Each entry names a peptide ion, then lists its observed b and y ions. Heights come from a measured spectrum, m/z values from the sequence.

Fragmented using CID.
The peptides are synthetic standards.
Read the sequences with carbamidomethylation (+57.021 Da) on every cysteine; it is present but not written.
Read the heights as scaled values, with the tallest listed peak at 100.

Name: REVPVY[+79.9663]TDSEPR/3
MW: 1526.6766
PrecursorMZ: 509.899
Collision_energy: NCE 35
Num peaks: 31
175.119 5 y1
201.111 2 y3^2
241.640 13 b4^2
244.627 4 y4^2
272.172 62 y2
286.151 2 b2
291.174 7 b5^2
302.140 5 y5^2
352.664 29 y6^2
385.219 74 b3
401.214 21 y3
412.689 80 b6^2
463.213 30 b7^2
474.179 30 y7^2
482.272 10 b4
488.246 100 y4
520.726 27 b8^2
523.713 2 y8^2
564.242 21 b9^2
572.240 20 y9^2
581.341 73 b5
603.273 32 y5
621.774 3 y10^2
628.763 43 b10^2
677.290 2 b11^2
686.295 13 y11^2
704.321 30 y6
824.370 36 b6
925.418 4 b7
947.351 9 y7
1040.445 2 b8

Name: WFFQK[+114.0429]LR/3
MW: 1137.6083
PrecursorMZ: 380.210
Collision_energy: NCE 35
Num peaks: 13
175.119 17 y1
265.674 18 y3^2
288.203 76 y2
329.703 8 y4^2
334.155 19 b2
403.238 100 y5^2
426.214 6 b5^2
476.772 68 y6^2
481.223 7 b3
482.756 7 b6^2
530.341 23 y3
609.282 8 b4
658.399 4 y4

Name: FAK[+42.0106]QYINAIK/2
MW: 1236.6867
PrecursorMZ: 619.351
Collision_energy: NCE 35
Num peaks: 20
219.113 4 b2
260.197 6 y2
331.234 6 y3
389.218 59 b3
445.277 29 y4
454.237 2 b7^2
489.756 3 b8^2
510.298 100 y8^2
517.277 9 b4
545.816 17 y9^2
558.361 19 y5
680.340 10 b5
721.424 46 y6
793.424 15 b6
849.483 71 y7
907.467 6 b7
978.504 12 b8
1019.588 17 y8
1090.625 4 y9
1091.588 27 b9

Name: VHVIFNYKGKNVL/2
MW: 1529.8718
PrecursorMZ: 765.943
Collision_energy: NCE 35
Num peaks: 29
237.135 13 b2
329.716 1 y6^2
336.203 28 b3
345.213 2 y3
355.703 2 b6^2
411.248 2 y7^2
449.287 9 b4
468.269 2 y8^2
473.308 2 y4
501.282 1 b8^2
530.330 7 y5
593.840 6 b10^2
596.355 9 b5
598.345 2 y10^2
647.880 15 y11^2
650.862 16 b11^2
658.425 14 y6
700.396 100 b12^2
710.398 15 b6
716.409 16 y12^2
821.488 6 y7
873.462 7 b7
935.531 12 y8
1001.557 10 b8
1058.578 2 b9
1082.599 20 y9
1186.673 7 b10
1195.683 22 y10
1294.752 20 y11

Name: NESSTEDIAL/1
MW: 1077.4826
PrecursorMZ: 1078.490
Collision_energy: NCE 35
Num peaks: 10
331.125 2 b3
560.293 1 y5
648.247 7 b6
661.340 2 y6
748.372 3 y7
763.274 28 b7
835.404 6 y8
876.358 100 b8
947.395 91 b9
964.447 1 y9

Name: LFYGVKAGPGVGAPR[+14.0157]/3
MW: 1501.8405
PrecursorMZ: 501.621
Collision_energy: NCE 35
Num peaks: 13
261.160 13 b2
334.198 1 y7^2
414.246 6 y4
424.223 3 b3
462.275 4 y10^2
467.263 1 b9^2
481.245 1 b4
511.809 3 y11^2
540.320 21 y12^2
545.308 3 b11^2
580.313 2 b5
621.851 100 y13^2
695.385 2 y14^2